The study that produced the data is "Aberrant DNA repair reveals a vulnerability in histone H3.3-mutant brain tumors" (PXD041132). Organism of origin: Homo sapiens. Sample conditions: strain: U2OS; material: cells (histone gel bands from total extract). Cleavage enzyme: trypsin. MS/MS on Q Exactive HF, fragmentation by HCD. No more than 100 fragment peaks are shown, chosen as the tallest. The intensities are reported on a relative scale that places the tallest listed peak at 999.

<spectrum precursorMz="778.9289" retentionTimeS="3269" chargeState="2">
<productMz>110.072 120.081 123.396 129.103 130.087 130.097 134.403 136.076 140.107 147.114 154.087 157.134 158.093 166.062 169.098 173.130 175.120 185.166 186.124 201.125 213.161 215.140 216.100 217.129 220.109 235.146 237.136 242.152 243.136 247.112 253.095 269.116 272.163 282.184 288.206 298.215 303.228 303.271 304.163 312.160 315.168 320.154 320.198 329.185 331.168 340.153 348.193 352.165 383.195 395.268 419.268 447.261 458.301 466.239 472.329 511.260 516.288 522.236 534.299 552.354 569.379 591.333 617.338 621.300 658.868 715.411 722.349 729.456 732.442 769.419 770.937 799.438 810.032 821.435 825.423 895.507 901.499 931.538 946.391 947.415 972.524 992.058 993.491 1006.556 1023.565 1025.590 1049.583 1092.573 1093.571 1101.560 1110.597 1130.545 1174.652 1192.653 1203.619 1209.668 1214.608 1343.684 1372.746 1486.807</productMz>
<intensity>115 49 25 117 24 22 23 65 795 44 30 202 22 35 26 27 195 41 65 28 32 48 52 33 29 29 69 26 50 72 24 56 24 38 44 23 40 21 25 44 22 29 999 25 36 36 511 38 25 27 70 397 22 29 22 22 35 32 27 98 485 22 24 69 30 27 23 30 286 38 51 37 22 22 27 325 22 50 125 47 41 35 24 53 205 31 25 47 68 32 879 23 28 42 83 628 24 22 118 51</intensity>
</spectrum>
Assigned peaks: y(1) at 175.120 | y(2) at 288.206 | y(3) at 472.329 | y(4) at 569.379 | y(5) at 732.442 | y(6) at 895.507 | y(7) at 1023.565 | y(8) at 1110.597 | y(9) at 1209.668 | y(10) at 1372.746 | b(2) at 348.193 | b(3) at 447.261 | b(4) at 534.299 | b(6) at 825.423 | y(1)-NH3 at 158.093 | y(4)-NH3 at 552.354 | y(5)-NH3 at 715.411 | y(8)-NH3 at 1093.571 | y(9)-NH3 at 1192.653 | b(2)-NH3 at 331.168 | b(4)-H2O at 516.288 | a(1) at 157.134 | a(2) at 320.198 | a(3) at 419.268 | int SQ at 216.100 | int PK(+56.03) at 282.184 | int K(+56.03)L at 298.215 | int VSQ at 315.168 | int PK(+56.03)L at 395.268 | immonium Y at 136.076
Peptide: K(+56.03)YVSQYYPK(+56.03)LR
Probability correct: 90%
Modifications: propionylation on K1 and propionylation on K9; Intensity explained: 63%; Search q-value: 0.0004; From protein: Heterochromatin protein 1-binding protein 3 (HP1BP3, Q5SSJ5); Residues: 283-293; Taxon: Homo sapiens; Residues the ladder does not order: none